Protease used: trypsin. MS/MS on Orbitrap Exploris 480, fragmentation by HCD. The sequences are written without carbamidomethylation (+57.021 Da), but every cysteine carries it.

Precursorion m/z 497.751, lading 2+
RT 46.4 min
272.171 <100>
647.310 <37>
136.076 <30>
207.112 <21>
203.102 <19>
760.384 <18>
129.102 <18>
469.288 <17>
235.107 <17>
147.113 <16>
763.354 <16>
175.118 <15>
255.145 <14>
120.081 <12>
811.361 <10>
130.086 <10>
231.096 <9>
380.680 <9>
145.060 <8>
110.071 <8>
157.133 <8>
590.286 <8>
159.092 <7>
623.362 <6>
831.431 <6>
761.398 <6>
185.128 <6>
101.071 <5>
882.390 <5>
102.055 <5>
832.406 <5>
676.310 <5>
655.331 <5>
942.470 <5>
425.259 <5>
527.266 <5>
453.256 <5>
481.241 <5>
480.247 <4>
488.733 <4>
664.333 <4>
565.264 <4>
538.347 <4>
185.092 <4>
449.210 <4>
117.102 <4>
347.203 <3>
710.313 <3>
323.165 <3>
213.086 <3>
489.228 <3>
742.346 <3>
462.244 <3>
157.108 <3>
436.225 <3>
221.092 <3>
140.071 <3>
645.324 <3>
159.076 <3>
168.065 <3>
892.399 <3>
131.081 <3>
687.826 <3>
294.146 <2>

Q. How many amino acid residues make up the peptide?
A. 10 residues.

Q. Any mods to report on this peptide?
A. No modifications to list.

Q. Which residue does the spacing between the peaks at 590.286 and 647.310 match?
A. A residue mass of 57.021, that of glycine (G), matches the observed gap of 57.024.

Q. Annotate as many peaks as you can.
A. 175.118 (y1+ +R), 347.203 (y3+ +TA), 590.286 (y6+ +GAD), 647.310 (y7+ +G), 760.384 (y8+ +I), 831.431 (y9+ +A), 235.107 (b2+ +YA), 157.108 (y1-H2O+), 207.112 (a2+), 136.076 (imm(Y))

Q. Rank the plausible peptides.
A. YAIGGADTAR
Confidence in the match: confident
Runners-up: nothing close

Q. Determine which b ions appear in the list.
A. b2.

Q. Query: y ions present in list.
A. y1, y3, y6, y7, y8 and y9.